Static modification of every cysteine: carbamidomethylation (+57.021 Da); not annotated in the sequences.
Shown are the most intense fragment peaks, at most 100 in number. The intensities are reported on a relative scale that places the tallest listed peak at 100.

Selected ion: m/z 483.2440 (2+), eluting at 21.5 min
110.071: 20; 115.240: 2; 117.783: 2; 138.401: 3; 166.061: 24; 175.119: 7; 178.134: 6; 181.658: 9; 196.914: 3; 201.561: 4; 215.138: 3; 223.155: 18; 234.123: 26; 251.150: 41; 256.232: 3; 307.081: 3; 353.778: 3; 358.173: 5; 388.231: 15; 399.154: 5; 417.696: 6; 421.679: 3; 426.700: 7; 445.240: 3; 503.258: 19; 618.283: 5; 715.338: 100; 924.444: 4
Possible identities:
1) IHPDDAAAR	99%
Calculated monoisotopic mass: 964.4726 Da
Backbone bonds with an ion: 6 of 8
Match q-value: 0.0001
Organism: Mycobacterium tuberculosis
Precursor neutral mass: 964.473 Da
Peak annotations:
mz,ion
175.119,y1
388.231,y4
503.258,y5
618.283,y6
715.338,y7
358.173,y7^2
426.700,y8^2
251.150,b2
417.696,y8-H2O^2
223.155,a2
399.154,int PDDA
110.071,Imm-H

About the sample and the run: organism=Mycobacterium tuberculosis H37Rv. The peptides come from proteins digested with trypsin. The measurements were made on Orbitrap Eclipse.